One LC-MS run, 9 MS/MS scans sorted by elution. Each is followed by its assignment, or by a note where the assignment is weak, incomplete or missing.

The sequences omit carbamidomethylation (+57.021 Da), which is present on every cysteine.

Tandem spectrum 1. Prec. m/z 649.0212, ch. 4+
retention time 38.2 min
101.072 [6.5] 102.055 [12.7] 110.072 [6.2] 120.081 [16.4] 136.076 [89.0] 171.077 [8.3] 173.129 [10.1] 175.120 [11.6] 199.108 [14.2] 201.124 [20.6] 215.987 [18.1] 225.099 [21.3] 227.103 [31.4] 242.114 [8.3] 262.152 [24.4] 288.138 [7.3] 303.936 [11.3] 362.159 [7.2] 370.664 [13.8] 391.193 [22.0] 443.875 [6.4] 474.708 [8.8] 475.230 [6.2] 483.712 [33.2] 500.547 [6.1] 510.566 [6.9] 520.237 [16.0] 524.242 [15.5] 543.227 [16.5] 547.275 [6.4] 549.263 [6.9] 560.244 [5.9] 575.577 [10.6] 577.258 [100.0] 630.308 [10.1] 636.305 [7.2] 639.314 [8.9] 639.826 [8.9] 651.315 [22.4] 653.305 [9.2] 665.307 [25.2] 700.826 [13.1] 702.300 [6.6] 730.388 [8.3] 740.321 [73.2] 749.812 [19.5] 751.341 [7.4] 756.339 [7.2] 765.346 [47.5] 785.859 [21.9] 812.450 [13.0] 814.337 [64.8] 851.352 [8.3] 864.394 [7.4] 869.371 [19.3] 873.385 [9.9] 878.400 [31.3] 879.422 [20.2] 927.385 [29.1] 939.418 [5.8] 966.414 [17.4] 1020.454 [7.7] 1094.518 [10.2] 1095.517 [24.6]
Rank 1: SHHLAHYRAS(ph)EEEPEYGEESR, probability 0.95
Elemental formula: C106H154N33O42P
Calculated monoisotopic mass: 2592.0667 Da
Residues whose order the peaks leave open: S1-H2, L4-E12
Ions assigned: y1 175.120, y2 262.152, y3 391.193, y4 520.237, y5 577.258, y6 740.321, y6²⁺ 370.664, y7 869.371, y8 966.414, y8²⁺ 483.712, b2 225.099, b3 362.159, b12²⁺ 749.812, b13²⁺ 814.337, b13³⁺ 543.227, b14³⁺ 575.577, b15²⁺ 927.385, y7-H2O 851.352, y8-H2O²⁺ 474.708, b11-H3PO4²⁺ 636.305, b12-H3PO4²⁺ 700.826, b13-H3PO4²⁺ 765.346, b15-H3PO4²⁺ 878.400, int EP-CO 199.108, int EP 227.103, immonium E 102.055, immonium H 110.072, immonium Y 136.076

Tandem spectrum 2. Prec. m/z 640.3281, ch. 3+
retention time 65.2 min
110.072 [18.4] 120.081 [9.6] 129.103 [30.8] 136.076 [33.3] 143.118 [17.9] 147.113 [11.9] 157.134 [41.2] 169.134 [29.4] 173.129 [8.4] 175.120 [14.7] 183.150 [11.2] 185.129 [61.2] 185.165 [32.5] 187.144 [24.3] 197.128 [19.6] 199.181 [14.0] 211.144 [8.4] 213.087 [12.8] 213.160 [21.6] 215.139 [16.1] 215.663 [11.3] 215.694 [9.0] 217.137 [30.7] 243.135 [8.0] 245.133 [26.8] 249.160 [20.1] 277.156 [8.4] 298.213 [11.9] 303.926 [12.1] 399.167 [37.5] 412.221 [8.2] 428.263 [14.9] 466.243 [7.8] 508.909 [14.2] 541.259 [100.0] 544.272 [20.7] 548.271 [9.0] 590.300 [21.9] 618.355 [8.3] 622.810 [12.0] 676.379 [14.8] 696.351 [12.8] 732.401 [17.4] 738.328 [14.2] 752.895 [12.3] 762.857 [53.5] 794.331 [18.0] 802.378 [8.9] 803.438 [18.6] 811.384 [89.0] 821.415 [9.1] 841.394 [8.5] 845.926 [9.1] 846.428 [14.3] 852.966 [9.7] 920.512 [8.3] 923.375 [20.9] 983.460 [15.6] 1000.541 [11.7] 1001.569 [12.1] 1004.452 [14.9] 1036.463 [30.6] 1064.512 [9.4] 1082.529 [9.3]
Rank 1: ALLPPDAEGPHGQFVQDK, probability 0.85
Elemental formula: C86H131N23O27
Calculated monoisotopic mass: 1917.9585 Da
Residues whose order the peaks leave open: A1-L2, P5-H11, G12-D17
Ions assigned: y1 147.113, y7 821.415, y14²⁺ 762.857, y15²⁺ 811.384, y15³⁺ 541.259, b2 185.129, b3 298.213, y1-H2O 129.103, y15-H2O²⁺ 802.378, b9-H2O 846.428, a2 157.134, immonium H 110.072, immonium F 120.081

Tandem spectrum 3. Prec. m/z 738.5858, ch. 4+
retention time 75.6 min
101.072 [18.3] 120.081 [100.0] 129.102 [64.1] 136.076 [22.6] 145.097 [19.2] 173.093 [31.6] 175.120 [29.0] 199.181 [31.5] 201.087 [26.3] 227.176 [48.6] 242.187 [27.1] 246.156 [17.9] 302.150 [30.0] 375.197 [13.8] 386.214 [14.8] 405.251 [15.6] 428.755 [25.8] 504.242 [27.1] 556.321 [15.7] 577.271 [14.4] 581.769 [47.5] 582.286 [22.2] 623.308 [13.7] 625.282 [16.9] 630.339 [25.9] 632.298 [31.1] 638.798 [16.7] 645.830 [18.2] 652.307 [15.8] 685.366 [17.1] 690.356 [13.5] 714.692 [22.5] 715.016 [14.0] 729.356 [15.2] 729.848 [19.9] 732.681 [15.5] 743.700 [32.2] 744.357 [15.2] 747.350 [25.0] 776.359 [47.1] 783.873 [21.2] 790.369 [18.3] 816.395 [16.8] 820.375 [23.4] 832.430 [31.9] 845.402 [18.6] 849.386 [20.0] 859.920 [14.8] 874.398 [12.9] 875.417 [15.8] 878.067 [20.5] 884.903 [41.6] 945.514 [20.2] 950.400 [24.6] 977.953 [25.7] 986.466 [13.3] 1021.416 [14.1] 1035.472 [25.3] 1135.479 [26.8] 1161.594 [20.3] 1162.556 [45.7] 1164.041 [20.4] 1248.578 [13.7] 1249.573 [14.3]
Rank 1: ATFSSMSGLDSVSDSGEGRGS(ph)PLREVSR, probability 0.45 / ATFSSMSGLDSVSDS(ph)GEGRGSPLREVSR, probability 0.35
Ions assigned (first sequence): y1 175.120, y7²⁺ 428.755, y14²⁺ 783.873, y16²⁺ 884.903, y18²⁺ 977.953, y18³⁺ 652.307, y19²⁺ 1035.472, y21³⁺ 747.350, y22²⁺ 1164.041, y22³⁺ 776.359, y25³⁺ 878.067, b2 173.093, b3-H2O 302.150, a2 145.097, immonium F 120.081

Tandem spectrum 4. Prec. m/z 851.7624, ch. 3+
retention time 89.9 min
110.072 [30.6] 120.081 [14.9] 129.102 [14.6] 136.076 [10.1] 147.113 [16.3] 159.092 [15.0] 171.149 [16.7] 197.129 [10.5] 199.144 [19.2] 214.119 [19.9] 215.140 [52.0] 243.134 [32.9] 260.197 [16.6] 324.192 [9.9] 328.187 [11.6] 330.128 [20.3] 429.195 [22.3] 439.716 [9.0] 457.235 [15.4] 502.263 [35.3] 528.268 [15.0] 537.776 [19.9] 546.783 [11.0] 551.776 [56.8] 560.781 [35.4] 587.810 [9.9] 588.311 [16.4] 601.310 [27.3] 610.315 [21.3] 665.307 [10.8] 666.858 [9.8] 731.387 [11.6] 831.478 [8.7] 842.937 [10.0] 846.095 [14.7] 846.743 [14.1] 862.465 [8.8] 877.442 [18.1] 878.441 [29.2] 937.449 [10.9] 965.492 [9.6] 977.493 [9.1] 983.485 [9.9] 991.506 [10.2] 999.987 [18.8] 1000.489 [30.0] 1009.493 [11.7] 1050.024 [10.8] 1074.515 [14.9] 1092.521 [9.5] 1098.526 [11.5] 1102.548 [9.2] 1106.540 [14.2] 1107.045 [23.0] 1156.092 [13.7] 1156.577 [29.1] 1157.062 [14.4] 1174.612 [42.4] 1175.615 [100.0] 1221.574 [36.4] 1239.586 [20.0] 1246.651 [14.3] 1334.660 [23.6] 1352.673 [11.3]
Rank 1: EIVNVGHSFHVIFD(-h2o)DSSNQSVLK, probability 0.80
Ions assigned: y1 147.113, y2 260.197, y8 862.465, y9 977.493, y10 1074.515, y11 1221.574, y12 1334.660, y18²⁺ 999.987, y20²⁺ 1106.540, b2 243.134, b10²⁺ 560.781, b11²⁺ 610.315, b12²⁺ 666.858, y1-H2O 129.102, b3-H2O 324.192, b7-H2O 731.387, b9-H2O 965.492, b10-H2O 1102.548, b10-H2O²⁺ 551.776, b11-H2O²⁺ 601.310, a2 215.140, precursor-NH3³⁺ 846.095, int VN 214.119, immonium H 110.072, immonium F 120.081, y18²⁺ isotope 1000.489, y20²⁺ isotope 1107.045

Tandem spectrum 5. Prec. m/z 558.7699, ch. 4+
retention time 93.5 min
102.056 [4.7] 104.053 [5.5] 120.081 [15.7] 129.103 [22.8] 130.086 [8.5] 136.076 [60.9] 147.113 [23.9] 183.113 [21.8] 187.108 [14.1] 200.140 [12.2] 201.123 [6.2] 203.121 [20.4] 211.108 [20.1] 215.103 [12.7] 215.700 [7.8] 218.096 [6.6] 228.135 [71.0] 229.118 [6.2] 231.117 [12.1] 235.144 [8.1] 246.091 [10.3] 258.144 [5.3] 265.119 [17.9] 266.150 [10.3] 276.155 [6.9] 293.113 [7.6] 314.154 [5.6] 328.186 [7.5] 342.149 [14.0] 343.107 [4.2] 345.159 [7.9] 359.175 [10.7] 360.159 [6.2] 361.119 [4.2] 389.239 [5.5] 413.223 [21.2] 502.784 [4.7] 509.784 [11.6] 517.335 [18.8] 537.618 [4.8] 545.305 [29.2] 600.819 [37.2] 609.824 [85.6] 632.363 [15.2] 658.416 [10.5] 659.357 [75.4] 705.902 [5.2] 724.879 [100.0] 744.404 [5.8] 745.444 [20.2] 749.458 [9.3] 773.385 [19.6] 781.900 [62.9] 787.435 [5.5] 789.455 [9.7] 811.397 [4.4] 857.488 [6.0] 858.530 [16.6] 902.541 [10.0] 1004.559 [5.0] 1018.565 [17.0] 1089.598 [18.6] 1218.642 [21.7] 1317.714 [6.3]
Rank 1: YETEKNN(deam)GAGYFLEHLAFK, probability 0.70 / YETEKN(deam)NGAGYFLEHLAFK, probability 0.15
Ions assigned (first sequence): y1 147.113, y3²⁺ 183.113, y6 744.404, y7 857.488, y8 1004.559, y8²⁺ 502.784, b2 293.113, y1-H2O 129.103, y1-NH3 130.086, a2 265.119, immonium E 102.056, immonium F 120.081, immonium Y 136.076

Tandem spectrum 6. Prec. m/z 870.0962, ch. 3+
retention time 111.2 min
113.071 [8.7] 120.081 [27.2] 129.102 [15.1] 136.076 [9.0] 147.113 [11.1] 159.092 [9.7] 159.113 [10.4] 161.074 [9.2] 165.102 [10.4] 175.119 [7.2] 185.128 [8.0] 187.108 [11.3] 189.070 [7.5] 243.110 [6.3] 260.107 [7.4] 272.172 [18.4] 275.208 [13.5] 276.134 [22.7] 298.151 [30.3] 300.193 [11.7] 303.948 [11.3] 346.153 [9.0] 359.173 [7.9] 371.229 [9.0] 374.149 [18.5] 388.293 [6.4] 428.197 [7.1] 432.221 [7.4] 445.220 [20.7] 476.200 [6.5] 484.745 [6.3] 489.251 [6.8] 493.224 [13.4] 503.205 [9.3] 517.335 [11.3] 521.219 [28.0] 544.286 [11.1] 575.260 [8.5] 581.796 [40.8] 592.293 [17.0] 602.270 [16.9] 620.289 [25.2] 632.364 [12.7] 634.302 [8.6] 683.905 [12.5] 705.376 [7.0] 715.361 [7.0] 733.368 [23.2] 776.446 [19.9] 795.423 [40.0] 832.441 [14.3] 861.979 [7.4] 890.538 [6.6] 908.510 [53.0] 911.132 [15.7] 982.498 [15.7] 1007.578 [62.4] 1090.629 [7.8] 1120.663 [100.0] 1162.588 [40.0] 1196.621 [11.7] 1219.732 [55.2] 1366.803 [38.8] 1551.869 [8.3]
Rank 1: SVIAYYWSEFSIPPHLAEEVDR, probability 0.60
Ions assigned: y1 175.119, y8²⁺ 484.745, y10 1162.588, y10²⁺ 581.796, b2 187.108, b3 300.193, b4 371.229, a2 159.113, immonium F 120.081, immonium Y 136.076, immonium W 159.092

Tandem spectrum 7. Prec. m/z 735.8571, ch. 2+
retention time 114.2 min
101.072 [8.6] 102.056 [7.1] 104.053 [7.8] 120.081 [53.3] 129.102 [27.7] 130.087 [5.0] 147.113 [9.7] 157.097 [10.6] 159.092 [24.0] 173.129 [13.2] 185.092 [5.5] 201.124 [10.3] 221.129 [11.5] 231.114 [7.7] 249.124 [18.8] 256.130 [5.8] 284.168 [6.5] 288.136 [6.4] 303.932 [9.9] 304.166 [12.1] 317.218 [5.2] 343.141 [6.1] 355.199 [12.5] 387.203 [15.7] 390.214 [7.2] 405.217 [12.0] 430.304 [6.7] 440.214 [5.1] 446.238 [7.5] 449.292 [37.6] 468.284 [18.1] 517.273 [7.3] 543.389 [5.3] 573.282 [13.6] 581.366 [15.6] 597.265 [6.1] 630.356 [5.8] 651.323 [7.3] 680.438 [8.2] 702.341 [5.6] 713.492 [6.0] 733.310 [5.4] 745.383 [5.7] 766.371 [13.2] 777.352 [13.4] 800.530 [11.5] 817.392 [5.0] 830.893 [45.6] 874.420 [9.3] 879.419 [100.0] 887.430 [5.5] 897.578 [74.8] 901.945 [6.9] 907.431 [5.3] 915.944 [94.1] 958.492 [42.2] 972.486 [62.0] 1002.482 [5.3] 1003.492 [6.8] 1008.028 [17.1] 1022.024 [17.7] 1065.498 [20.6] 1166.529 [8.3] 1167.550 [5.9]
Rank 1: GVFTWPMNFGWK selected as M+1, probability 0.99
Elemental formula: C73H96N16O15S
Calculated monoisotopic mass: 1468.6962 Da
Residues whose order the peaks leave open: G1-V2, P6-M7, N8-F9, G10-W11
Ions assigned: y1 147.113, y3 390.214, y5 651.323, y7 879.419, y7²⁺ 440.214, y8 1065.498, b2 157.097, b3 304.166, b4 405.217, y1-NH3 130.087, b4-H2O 387.203, b5-H2O 573.282, a2 129.102, int PMN 343.141, int PMNFGW 733.310, immonium M 104.053, immonium F 120.081, immonium W 159.092

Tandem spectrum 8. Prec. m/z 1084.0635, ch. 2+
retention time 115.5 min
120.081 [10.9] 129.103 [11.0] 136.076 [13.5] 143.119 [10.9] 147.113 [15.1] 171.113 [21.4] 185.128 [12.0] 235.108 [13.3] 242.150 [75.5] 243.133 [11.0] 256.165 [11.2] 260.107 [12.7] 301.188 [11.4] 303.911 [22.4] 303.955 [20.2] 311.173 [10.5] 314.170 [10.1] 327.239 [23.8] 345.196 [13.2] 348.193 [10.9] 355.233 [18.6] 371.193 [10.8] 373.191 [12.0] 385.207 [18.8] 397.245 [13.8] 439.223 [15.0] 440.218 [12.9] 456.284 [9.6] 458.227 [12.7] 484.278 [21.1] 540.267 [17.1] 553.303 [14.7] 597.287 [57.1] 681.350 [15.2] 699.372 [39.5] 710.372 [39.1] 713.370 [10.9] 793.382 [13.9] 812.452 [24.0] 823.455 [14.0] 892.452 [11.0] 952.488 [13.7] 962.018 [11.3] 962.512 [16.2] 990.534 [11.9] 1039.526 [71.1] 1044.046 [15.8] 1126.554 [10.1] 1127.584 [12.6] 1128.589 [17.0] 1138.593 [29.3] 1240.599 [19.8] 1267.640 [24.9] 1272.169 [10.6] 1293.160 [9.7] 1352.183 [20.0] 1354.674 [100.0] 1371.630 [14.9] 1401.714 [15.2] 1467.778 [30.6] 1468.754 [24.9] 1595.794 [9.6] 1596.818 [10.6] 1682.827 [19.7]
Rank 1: VAALESQISEVSELLGTYEK selected as M+1, probability 0.99
Elemental formula: C95H156N22O35
Calculated monoisotopic mass: 2165.1103 Da
Residues whose order the peaks leave open: V1-A2, Y18-E19
Ions assigned: y1 147.113, y3 439.223, y4 540.267, y5 597.287, y6 710.372, y7 823.455, y8 952.488, y9 1039.526, y10 1138.593, y11 1267.640, y12 1354.674, y13 1467.778, y14 1595.794, y15 1682.827, b2 171.113, b3 242.150, b4 355.233, b5 484.278, b7 699.372, b8 812.452, b11 1127.584, y1-H2O 129.103, b6-H2O 553.303, b7-H2O 681.350, a2 143.119, a4 327.239, a5 456.284, int AL 185.128, int LE 243.133, int AAL 256.165, int ALE 314.170, int AALE 385.207, int LESQ 458.227, immonium Y 136.076, b11 isotope 1128.589

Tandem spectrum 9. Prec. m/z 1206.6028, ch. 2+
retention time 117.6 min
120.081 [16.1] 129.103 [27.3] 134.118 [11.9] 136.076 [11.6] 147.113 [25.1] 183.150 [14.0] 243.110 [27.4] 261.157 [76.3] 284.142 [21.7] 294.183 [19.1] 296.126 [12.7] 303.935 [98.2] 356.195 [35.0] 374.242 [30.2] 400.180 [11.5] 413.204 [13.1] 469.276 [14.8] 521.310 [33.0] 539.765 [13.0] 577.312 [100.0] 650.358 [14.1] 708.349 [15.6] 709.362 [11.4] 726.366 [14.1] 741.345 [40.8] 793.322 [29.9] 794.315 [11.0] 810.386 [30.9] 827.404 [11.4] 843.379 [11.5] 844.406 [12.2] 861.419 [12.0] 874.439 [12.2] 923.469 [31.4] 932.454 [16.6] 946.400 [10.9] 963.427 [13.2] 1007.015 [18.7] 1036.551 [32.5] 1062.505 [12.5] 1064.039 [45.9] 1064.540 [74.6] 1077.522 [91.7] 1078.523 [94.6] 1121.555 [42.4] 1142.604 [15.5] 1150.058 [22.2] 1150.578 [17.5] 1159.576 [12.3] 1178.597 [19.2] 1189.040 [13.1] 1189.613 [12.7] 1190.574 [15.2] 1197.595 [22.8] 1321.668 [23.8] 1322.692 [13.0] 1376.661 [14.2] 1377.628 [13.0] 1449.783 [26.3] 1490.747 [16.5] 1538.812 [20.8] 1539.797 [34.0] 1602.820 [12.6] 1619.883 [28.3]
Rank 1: IGN(deam)NFMDGLKDGIILCEFINK, probability 0.70 / IGNN(deam)FMDGLKDGIILCEFINK, probability 0.30
Ions assigned (first sequence): y1 147.113, y2 261.157, y3 374.242, y4 521.310, y5 650.358, y6 810.386, y7 923.469, y8 1036.551, y12 1449.783, y14 1619.883, y17²⁺ 1007.015, y18²⁺ 1064.039, y19²⁺ 1121.555, y20²⁺ 1150.058, b4 400.180, b7 793.322, b9 963.427, b13 1376.661, b15 1602.820, y1-H2O 129.103, b9-NH3 946.400, precursor-H2O²⁺ 1197.595, immonium F 120.081, y18²⁺ isotope 1064.540

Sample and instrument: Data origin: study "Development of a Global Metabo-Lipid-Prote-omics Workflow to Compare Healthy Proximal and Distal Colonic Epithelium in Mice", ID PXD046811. The sample was sourced from Mus musculus. Sample details: genotype: wild type; health: healthy. Proteolysis was carried out with trypsin. The instrument in this experiment was Q Exactive HF-X; ions were fragmented by HCD.